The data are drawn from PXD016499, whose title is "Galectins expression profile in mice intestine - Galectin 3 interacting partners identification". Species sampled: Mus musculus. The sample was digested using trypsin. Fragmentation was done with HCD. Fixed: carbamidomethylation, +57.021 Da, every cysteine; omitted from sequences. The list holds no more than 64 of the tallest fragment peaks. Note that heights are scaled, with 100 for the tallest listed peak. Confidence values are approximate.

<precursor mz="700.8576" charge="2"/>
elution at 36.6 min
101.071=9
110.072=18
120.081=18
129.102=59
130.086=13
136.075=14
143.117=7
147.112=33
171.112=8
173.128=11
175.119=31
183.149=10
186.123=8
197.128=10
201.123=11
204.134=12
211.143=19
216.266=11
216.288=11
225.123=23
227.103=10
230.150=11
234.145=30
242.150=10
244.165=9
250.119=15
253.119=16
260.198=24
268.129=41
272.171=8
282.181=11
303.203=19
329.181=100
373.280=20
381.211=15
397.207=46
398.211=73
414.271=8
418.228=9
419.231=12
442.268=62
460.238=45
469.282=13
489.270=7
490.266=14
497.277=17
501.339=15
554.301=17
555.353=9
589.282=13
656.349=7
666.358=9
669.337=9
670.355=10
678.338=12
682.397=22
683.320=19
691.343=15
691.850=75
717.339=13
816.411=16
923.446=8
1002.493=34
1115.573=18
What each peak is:
parent-H2O++: 691.850
y1-H2O: 129.102
y4: 460.238
b2-H2O: 268.129
y8: 1002.493
y1: 147.112
y2: 234.145
y9: 1115.573
y7: 816.411
b3-H2O: 381.211
y1-NH3: 130.086
y5: 589.282
y6: 717.339
b5-H2O: 666.358
immonium Q: 101.071
b1: 171.112
a1: 143.117
Candidate peptides:
* (+42.01)-KDIWVQEPESK (90%)
PTMs: acetylation on the N-terminus; Error: +1.6 ppm; Explained intensity: 34%; Protein match: Amine oxidase [flavin-containing] A (Maoa, Q64133); Residues: 469-479; Taxon: Mus musculus; Stretches of unproven order: P8-E9